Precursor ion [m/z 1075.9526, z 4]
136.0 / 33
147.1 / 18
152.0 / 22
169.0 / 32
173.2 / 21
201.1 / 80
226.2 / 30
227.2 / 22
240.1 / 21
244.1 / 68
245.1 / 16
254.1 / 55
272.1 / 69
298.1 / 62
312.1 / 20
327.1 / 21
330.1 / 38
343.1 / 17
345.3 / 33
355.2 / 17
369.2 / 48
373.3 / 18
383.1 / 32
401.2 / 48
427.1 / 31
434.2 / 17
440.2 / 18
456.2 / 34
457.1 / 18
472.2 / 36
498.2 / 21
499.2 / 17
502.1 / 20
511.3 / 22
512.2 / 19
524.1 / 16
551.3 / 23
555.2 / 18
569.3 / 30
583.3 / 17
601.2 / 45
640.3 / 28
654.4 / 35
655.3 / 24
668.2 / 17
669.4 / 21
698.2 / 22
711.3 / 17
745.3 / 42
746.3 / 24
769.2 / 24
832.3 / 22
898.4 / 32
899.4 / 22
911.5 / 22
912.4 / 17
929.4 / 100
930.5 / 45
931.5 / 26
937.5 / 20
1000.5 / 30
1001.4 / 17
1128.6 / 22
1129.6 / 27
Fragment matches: none made
Candidate: unknown
Neutral mass: 4299.781 Da

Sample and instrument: This one is from Mus musculus. Acquisition instrument: Orbitrap Fusion Lumos. MS2 resolution: low (0.5 m/z tolerance).